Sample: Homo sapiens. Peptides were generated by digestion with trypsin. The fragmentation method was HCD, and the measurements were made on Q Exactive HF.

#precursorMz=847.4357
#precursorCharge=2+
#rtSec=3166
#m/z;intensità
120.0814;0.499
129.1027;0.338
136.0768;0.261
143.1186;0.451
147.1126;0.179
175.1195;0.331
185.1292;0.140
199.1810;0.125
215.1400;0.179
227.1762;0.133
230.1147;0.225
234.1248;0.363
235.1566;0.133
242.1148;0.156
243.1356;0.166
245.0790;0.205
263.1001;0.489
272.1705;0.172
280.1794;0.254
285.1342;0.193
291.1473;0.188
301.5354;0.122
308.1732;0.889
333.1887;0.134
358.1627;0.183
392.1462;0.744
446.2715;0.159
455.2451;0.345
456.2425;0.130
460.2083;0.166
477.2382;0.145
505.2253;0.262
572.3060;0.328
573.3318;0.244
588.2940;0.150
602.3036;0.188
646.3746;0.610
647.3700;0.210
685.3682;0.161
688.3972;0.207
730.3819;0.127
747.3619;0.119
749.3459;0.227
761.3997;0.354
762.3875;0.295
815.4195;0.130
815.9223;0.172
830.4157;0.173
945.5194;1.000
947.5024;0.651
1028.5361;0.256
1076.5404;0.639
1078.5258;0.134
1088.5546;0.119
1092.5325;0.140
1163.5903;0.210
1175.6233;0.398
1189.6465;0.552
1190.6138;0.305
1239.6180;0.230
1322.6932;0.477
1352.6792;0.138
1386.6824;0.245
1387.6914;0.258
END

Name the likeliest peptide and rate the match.
FDEILEVSDGIMVAR
Estimated probability: 0.99

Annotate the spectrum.
392.15  b3
947.50  y9
1076.54  y10
646.37  y6
1189.65  y11
120.08  imm F
263.10  b2
761.40  y7
175.12  y1
505.23  b4
358.16  internal DEI
830.42  y8-H2O
477.24  a4
747.36  b6

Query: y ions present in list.
y1, y6, y7, y9, y10 and y11.